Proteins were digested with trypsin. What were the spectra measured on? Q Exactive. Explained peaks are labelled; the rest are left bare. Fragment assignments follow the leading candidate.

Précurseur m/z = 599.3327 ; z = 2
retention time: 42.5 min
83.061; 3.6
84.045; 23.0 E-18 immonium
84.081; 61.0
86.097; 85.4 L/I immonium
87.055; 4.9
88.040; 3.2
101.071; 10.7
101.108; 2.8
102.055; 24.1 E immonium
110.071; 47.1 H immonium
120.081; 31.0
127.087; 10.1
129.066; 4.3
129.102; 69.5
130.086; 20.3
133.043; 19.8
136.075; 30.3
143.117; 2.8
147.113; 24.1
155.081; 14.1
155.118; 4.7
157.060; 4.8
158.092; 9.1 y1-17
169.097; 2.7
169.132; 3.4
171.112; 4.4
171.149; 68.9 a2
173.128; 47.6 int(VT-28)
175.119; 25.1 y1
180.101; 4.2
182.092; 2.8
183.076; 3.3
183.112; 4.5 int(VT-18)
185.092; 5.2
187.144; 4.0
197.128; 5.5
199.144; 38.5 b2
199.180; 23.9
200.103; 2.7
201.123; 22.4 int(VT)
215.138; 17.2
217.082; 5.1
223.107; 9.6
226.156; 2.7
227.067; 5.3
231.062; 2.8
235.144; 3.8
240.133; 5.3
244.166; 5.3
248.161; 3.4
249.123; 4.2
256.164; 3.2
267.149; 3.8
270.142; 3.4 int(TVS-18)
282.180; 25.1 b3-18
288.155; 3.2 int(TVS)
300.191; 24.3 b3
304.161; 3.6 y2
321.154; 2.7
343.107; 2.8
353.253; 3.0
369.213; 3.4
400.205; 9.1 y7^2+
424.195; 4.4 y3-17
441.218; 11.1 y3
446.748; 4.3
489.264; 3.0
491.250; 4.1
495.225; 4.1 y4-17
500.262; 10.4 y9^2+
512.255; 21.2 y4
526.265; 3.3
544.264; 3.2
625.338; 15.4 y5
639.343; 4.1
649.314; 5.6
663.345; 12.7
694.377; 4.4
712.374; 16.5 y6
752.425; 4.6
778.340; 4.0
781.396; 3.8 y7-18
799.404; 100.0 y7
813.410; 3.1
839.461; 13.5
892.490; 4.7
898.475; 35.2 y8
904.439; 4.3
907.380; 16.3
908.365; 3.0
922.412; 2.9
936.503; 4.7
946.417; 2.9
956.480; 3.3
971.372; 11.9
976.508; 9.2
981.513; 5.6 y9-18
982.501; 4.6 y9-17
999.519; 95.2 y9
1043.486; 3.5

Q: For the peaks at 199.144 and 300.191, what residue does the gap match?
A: Between the peaks lies a gap of 101.047, matching threonine (T), for which the residue mass is 101.048.

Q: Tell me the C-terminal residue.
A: Arginine (R)

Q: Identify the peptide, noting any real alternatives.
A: VVTVSSLAHER (99%)

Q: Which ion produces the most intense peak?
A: The signal at m/z 799.404 corresponds to y7, namely the last 7 residues (SSLAHER), charge 1+.

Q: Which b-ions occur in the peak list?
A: b2 and b3.